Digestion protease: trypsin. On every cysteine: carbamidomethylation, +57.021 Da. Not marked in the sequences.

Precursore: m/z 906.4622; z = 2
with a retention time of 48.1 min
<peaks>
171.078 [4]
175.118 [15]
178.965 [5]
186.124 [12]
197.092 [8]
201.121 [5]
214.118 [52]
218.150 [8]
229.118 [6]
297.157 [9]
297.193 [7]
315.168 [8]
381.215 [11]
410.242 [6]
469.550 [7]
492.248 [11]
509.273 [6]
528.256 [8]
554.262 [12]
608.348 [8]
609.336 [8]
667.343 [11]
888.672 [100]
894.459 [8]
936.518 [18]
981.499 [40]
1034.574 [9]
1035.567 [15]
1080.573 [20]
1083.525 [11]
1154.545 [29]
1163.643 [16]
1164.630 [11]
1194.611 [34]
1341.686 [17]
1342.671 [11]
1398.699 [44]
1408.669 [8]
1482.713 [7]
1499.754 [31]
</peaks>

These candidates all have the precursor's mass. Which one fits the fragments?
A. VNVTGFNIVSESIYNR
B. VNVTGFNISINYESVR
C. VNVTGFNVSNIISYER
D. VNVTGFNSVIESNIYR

C - VNVTGFNVSNIISYER. The matched b and y ions number 7 for A, 7 for B, 11 for C and 8 for D.

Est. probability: 90%
Fragment ions:
- b2, 214.118
- y12, 1398.699
- y8, 981.499
- y10, 1194.611
- y13, 1499.754
- y9, 1080.573
- y11, 1341.686
- y1, 175.118
- a2, 186.124
- y4, 554.262
- y5, 667.343
- internal-NVT-H2O, 297.157
- b2-NH3, 197.092
- y7, 894.459
- internal-NVT, 315.168
- y13-NH3, 1482.713
- internal-VT, 201.121